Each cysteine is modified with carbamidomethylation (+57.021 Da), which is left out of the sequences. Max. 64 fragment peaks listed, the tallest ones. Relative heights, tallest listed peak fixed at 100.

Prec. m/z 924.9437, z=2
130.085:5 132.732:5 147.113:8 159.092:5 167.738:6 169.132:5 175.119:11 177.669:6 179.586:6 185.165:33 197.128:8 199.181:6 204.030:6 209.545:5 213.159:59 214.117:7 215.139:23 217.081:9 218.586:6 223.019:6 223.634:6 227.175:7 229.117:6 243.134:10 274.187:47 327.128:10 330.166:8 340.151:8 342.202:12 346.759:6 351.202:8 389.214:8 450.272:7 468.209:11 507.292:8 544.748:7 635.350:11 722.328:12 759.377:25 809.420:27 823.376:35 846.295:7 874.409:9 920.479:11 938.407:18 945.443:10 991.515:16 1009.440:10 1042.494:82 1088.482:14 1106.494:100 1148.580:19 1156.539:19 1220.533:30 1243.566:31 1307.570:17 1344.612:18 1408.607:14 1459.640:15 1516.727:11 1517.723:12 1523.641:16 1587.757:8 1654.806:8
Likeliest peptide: VLLDTSNPADTWM(+15.99)DVR, very strong, 99%
PTMs: oxidation on M13; Formula: C79H125N21O28S; Theoretical neutral mass: 1847.8724 Da; Explained intensity: 69%; Bonds covered: 13 of 15; Measured neutral mass: 1847.873 Da
Peak identities:
175.12: y1
274.19: y2
389.21: y3
722.33: y5
823.38: y6
938.41: y7
1009.44: y8
1106.49: y9
1220.53: y10
1307.57: y11
1408.61: y12
1523.64: y13
213.16: b2
759.38: y6-CH4SO
874.41: y7-CH4SO
945.44: y8-CH4SO
1042.49: y9-CH4SO
1088.48: y9-H2O
544.75: y9-H2O²⁺
1156.54: y10-CH4SO
1243.57: y11-CH4SO
1344.61: y12-CH4SO
1459.64: y13-CH4SO
185.17: a2
199.18: int LL-CO
217.08: int DT
227.18: int LL
229.12: int LD
330.17: int LDT
342.20: int LLD
159.09: imm. W

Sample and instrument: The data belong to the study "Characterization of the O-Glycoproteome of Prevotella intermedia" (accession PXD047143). The sample material stems from Prevotella intermedia ATCC 25611 = DSM 20706. The digesting enzyme was trypsin. Source instrument: Orbitrap Fusion Lumos.